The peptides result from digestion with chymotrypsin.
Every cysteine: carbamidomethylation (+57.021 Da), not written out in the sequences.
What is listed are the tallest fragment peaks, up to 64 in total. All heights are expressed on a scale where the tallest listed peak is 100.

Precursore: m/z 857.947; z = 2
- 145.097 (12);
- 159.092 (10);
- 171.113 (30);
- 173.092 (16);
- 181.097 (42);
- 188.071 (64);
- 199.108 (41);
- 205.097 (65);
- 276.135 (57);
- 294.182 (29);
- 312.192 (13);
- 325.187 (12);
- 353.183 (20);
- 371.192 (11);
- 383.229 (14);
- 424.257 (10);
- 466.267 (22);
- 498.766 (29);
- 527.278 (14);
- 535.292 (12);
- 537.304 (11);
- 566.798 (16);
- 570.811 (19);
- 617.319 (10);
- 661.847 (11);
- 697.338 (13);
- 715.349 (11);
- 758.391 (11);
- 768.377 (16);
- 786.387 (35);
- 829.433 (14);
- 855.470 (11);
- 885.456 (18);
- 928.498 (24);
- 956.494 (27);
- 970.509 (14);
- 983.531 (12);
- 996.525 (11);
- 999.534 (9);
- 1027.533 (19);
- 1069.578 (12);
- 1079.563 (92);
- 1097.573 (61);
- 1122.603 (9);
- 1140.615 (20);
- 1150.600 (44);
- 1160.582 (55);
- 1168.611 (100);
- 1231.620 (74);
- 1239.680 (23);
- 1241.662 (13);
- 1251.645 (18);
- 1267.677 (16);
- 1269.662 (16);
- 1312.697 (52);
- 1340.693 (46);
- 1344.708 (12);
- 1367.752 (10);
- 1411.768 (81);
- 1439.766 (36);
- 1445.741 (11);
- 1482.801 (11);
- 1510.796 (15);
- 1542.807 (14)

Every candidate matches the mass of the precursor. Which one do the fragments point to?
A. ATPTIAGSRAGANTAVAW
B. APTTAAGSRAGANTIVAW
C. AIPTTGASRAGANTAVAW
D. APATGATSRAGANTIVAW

A, that is, ATPTIAGSRAGANTAVAW. The b and y ion matches total 16 for A, 8 for B, 11 for C and 5 for D.

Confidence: 0.98
Assignments:
145.097 → a2
159.092 → Imm-W
171.113 → internal AV
173.092 → b2
181.097 → internal TP-H2O
199.108 → internal TP
205.097 → y1
276.135 → y2
294.182 → internal PTI-H2O
312.192 → internal PTI
353.183 → b4-H2O
371.192 → b4
383.229 → internal PTIA
466.267 → b5-H2O
537.304 → b6-H2O
661.847 → b15-H2O++
715.349 → y7-NH3
855.470 → b9
983.531 → b11
1140.615 → a13
1150.600 → b13-H2O
1160.582 → y12
1168.611 → b13
1231.620 → y13
1241.662 → a14
1251.645 → b14-H2O
1269.662 → b14
1312.697 → a15
1340.693 → b15
1344.708 → y14
1411.768 → a16
1439.766 → b16
1445.741 → y15
1482.801 → a17
1510.796 → b17
1542.807 → y16